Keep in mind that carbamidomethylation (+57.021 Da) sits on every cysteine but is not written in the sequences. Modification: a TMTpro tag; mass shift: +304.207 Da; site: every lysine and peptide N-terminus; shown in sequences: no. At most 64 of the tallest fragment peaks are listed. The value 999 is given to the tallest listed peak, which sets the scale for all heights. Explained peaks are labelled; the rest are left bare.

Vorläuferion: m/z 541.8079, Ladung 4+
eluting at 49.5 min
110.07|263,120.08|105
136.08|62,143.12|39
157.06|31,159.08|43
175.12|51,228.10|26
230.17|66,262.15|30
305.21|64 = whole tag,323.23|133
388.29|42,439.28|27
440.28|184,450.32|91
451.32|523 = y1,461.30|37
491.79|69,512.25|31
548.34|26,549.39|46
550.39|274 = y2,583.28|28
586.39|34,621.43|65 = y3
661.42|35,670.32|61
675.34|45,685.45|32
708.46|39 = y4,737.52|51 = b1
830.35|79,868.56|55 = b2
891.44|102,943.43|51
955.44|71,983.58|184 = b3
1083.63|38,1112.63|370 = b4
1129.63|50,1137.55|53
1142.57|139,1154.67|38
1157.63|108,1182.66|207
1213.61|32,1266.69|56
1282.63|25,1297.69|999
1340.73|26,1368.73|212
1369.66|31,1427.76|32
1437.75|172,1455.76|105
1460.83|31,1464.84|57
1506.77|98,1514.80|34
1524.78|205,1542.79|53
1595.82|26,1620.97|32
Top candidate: KMDEADASSAVK
Confidence: 99%
Formula: C74[13C]21H161N17[15N]6O30S
Mass error: -0.1 ppm
From protein: TAR DNA-binding protein 43 (Tardbp, A0A8I6GLU8)
Stretches of unproven order: A5-S8

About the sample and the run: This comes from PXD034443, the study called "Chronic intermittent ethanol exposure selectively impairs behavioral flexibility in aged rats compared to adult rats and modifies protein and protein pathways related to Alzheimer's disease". Sample origin: Rattus norvegicus. Conditions of this sample: material: hippocampus; time: young adult (8 weeks old at start); tmt mix: ethanol gavage and water gavage rats; fraction: 2. Protease for the digest: trypsin. Measurements were performed with Q Exactive HF as the instrument.